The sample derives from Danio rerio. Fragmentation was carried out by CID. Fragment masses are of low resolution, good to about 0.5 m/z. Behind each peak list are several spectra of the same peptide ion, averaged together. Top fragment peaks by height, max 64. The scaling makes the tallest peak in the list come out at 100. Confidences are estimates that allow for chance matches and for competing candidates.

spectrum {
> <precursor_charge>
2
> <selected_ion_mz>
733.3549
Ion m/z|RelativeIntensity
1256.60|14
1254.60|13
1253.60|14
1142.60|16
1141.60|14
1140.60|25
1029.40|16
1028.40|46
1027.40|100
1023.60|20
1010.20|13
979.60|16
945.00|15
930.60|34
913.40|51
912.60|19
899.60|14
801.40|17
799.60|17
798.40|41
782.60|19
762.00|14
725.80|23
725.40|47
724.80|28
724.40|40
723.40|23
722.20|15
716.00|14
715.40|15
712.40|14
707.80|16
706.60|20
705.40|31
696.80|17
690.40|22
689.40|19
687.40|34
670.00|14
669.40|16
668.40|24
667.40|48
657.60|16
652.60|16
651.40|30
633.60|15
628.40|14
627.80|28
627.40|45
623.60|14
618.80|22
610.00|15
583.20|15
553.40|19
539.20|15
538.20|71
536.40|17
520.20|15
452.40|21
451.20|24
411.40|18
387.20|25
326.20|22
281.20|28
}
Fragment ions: 451.20 is y(3), 538.20 is y(4), 667.40 is y(5), 798.40 is y(6), 913.40 is y(7), 1027.40 is y(8), 1140.60 is y(9), 1253.60 is y(10), 627.40 is y(10)^2+, 326.20 is b(3), 553.40 is b(5), 520.20 is y(4)-H2O, 536.40 is b(5)-NH3, 651.40 is b(6)-NH3, 411.40 is a(4), 724.40 is prec-H2O^2+, 539.20 is y(4) M+1, 652.60 is b(6)-NH3 M+1, 799.60 is y(6) M+1, 1028.40 is y(8) M+1, 1141.60 is y(9) M+1, 1254.60 is y(10) M+1
Suggested sequence: VLLLNDMESM(ox)ER 99%
Modifications: oxidation on M10; Molecular formula: C60H104N16O22S2; Theoretical neutral mass: 1464.6953 Da; Matched intensity: 46%